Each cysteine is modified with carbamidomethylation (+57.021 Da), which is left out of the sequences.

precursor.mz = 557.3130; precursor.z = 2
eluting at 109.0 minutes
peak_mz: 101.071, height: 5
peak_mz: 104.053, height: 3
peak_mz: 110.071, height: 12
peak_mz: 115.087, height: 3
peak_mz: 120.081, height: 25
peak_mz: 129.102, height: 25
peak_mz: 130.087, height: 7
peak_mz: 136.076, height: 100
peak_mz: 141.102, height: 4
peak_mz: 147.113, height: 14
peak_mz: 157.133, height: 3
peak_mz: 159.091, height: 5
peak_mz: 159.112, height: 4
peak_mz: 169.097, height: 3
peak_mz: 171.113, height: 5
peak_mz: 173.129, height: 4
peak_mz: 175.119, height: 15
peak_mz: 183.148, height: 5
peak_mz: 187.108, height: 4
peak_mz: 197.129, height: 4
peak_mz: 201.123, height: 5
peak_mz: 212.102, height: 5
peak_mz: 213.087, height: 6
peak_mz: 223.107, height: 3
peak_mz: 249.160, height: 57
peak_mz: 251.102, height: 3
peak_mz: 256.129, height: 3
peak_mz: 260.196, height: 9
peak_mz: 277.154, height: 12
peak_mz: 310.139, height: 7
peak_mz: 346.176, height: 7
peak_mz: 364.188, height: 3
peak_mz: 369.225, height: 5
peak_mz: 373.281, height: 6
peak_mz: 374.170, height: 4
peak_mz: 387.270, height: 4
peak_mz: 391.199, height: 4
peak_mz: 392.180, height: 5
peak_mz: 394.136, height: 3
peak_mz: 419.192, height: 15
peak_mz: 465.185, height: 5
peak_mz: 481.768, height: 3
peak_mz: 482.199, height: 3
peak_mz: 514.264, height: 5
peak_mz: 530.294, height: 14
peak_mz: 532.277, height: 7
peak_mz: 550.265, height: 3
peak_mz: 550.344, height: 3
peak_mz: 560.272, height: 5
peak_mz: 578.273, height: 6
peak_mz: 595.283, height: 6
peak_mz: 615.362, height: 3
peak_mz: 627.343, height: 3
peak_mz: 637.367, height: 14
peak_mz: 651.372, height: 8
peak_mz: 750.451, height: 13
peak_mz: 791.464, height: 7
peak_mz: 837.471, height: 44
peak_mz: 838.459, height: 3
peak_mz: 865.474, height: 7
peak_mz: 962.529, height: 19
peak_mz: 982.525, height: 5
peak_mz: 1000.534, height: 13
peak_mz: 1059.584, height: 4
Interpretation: LYSVS[Formyl]YLLK (fairly confident)
Modifications: formylation on S5
Formula: C54H84N10O15
Mass error: -0.3 ppm
Share of listed intensity explained: 55%
Backbone bonds with an ion: 7 of 8
Precursor neutral mass: 1112.611 Da
Order not fixed by the main ion series: S5-Y6
Identified fragments: 136.076 [immonium Y], 249.160 [a2], 837.471 [y7], 129.102 [y1-H2O], 147.113 [y1], 1000.534 [y8], 277.154 [b2], 260.196 [y2], 651.372 [y5], 346.176 [b3-H2O], 130.087 [y1-NH3], 373.281 [y3], 560.272 [b5-H2O], 982.525 [y8-H2O], 392.180 [S[Formyl]YL internal], 187.108 [SV internal], 374.170 [S[Formyl]YL-H2O internal], 159.112 [SV-CO internal], 169.097 [SV-H2O internal], 251.102 [YS internal], 223.107 [YS-CO internal], 364.188 [b3]

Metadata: The analysed material came from Mus musculus. Sample conditions: genotype: wild type; material: spleen; extract: integral membrane fraction (carbonate-extracted); time: adult. enzyme=trypsin.